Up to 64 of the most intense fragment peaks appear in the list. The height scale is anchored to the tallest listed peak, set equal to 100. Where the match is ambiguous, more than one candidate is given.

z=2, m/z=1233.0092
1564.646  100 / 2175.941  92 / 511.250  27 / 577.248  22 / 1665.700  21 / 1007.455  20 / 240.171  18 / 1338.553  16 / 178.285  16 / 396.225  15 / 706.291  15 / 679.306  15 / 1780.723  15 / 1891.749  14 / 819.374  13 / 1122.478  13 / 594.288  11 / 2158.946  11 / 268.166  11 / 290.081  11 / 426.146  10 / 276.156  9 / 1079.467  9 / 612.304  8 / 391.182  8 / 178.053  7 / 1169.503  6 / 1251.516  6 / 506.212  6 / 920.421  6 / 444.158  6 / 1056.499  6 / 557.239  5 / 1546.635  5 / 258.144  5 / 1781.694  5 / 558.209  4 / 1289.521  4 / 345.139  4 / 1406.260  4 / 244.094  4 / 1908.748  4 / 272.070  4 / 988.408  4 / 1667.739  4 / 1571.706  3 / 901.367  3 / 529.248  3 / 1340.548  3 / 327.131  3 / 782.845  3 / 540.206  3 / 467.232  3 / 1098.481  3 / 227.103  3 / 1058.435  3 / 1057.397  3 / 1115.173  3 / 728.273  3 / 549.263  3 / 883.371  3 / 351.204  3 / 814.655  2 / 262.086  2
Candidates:
1. EC(+57.02)PGIQDTPESEDSTLEADDEK, 0.99
PTMs: carbamidomethylation on C2
Formula: C98H153N25O47S
Calculated monoisotopic mass: 2464.0071 Da
Matched intensity: 75%
Bond coverage: 17 of 21
Protein: WD repeat-containing protein 3 (Wdr3, Q8BHB4)
Order not fixed by the main ion series: E1-C2, P3-G4, P9-E10, E21-K22
Identified fragments:
  227.103 internal PE
  244.094 internal QD
  258.144 y2-H2O
  262.086 a2
  268.166 internal PGI
  272.070 b2-H2O
  276.156 y2
  290.081 b2
  327.131 internal QDT-H2O
  345.139 internal QDT
  391.182 y3
  396.225 internal PGIQ
  426.146 b4-H2O
  444.158 b4
  506.212 y4
  511.250 internal PGIQD
  557.239 b5
  577.248 y5
  706.291 y6
  819.374 y7
  883.371 b8-H2O
  901.367 b8
  920.421 y8
  1007.455 y9
  1079.467 y20-H2O++
  1122.478 y10
  1251.516 y11
  1338.553 y12
  1546.635 y14-H2O
  1564.646 y14
  1665.700 y15
  1780.723 y16
  1891.749 y17-NH3
  2175.941 y20

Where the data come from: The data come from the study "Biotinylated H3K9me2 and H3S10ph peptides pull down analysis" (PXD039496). Taxon: Mus musculus. Conditions of this sample: strain: EGFP-SSC cell line; material: spermatogonial stem cell lysate; time: 48 h differentiation co-culture; extract: biotin-streptavidin peptide pull-down, on-bead digest. Cleaved with trypsin. Data acquired on Orbitrap Fusion Lumos. Peaks come from MaxQuant's processed lists, in which most multiply charged fragments are given as 1+.